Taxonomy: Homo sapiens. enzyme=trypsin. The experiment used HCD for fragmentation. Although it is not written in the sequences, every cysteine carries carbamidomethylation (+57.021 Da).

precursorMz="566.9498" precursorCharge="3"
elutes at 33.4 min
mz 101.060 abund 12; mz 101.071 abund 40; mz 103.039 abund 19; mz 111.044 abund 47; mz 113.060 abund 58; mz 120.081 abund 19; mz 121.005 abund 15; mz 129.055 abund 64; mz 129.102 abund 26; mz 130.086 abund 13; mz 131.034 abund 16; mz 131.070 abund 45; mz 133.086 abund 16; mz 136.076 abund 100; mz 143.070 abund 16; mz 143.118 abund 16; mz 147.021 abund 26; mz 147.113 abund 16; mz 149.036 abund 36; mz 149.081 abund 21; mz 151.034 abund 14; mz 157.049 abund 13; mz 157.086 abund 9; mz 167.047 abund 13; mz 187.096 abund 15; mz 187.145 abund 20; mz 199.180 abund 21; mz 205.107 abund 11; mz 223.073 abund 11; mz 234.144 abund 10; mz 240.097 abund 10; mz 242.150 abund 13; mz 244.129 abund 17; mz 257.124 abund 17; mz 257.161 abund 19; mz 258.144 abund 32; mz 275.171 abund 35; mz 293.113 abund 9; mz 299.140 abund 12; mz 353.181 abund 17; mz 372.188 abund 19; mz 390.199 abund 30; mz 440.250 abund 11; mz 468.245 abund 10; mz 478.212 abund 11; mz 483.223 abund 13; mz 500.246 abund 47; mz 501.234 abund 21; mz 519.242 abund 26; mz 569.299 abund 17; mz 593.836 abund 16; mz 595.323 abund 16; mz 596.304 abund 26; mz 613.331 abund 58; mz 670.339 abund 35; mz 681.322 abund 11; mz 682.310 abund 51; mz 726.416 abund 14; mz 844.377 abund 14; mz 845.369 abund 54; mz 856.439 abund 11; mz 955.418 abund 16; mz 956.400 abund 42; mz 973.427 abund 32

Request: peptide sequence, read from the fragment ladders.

Taking the precursor at m/z 566.9498 with its charge of 3+, we get a neutral mass of 1697.828 Da.

Take water plus a proton (19.018) as the start and read the y series from the C-terminus:
y1 147.113: +128.095 = K
y2 275.171: +128.058 = Q
y3 390.199: +115.028 = D
y4 519.242: +129.043 = a gap consistent with E
y5 682.310: +163.068 = Y
y6 845.369: +163.059 = Y
y7 973.427: +128.058 = Q
The whole peptide (MH+) lies 725.41 above the last y ion, matching a gap, left open

Reading from the N-terminal end, the b series starts at a proton (1.007):
b(n) 244.129: +243.122 = a gap that fits D + K, or R + S (order open)
b(n) 372.188: +128.059 = Q
b(n) 500.246: +128.058 = Q
b(n) 613.331: +113.085 = L/I
b(n) 726.416: +113.085 = L/I

Together the steps give <243.122>QQLLQYY<129.043>DQK, with each open stretch written as its mass. L is written for L/I.

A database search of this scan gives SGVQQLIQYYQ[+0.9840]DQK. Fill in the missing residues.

243.122 Da is SGV, whose residues add up to 243.122.
129.043 Da is Q[+0.9840], whose residues add up to 129.043.
Whole peptide: calculated 1697.826 Da, measured 1697.828.

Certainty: 0.99
Annotation: 136.076 imm Y, 613.331 b6, 845.369 y6, 682.310 y5, 500.246 b5, 956.400 y7-NH3, 101.071 imm Q, 275.171 y2, 973.427 y7, 258.144 y2-NH3, 390.199 y3, 596.304 b6-NH3, 129.102 y1-H2O, 519.242 y4, 501.234 y4-H2O, 372.188 b4, 257.161 y2-H2O, 257.124 internal QQ, 244.129 b3, 147.113 y1, 595.323 b6-H2O, 955.418 y7-H2O, 726.416 b7, 242.150 internal QL, 483.223 b5-NH3, 130.086 y1-NH3, 478.212 y7-H2O²⁺, 293.113 internal YQ[+0.9840]